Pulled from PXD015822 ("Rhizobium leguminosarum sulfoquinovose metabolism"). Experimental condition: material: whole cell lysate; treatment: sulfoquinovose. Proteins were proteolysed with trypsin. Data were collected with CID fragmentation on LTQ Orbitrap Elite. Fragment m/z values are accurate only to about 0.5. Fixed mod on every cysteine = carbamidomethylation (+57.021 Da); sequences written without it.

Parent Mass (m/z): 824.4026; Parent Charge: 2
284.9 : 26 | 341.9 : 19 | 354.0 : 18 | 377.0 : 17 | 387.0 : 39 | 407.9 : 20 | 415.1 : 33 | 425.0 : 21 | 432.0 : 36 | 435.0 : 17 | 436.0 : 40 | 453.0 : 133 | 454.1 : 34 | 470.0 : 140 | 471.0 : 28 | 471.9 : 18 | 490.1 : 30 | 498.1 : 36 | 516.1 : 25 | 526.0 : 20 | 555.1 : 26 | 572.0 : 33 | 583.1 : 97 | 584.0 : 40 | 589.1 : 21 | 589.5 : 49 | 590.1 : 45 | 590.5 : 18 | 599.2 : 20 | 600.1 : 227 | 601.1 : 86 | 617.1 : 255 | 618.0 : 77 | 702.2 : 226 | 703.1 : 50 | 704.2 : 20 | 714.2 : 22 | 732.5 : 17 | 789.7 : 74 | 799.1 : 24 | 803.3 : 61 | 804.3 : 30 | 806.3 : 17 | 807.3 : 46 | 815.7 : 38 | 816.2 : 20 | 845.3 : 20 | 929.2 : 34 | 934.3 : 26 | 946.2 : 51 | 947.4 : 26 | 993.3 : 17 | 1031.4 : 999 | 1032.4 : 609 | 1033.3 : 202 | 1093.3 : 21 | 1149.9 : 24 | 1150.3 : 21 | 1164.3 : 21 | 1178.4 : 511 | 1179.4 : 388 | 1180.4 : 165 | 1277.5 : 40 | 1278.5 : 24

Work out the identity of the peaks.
{"y3": 377.0, "y4": 490.1, "y6": 702.2, "y7": 803.3, "y8": 934.3, "y9": 1031.4, "y9++": 516.1, "y10": 1178.4, "y11": 1277.5, "b5": 470.0, "b6": 617.1, "b7": 714.2, "b8": 845.3, "b9": 946.2, "b4-NH3": 354.0, "b5-NH3": 453.0, "b6-H2O": 599.2, "b6-NH3": 600.1, "b9-NH3": 929.2, "a6": 589.1, "b5-NH3 M+1": 454.1, "b5 M+1": 471.0, "b6-NH3 M+1": 601.1, "b6 M+1": 618.0, "y6 M+1": 703.1, "y7 M+1": 804.3, "b9 M+1": 947.4, "y9 M+1": 1032.4, "y10 M+1": 1179.4, "y11 M+1": 1278.5}

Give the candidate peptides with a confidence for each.
1. GQANVFPMTPDLAMR, high, 99%

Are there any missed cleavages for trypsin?
Missed cleavages: none.

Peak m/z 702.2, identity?
The peak at m/z 702.2 belongs to y6, i.e. the last 6 residues (PDLAMR), charge 1+.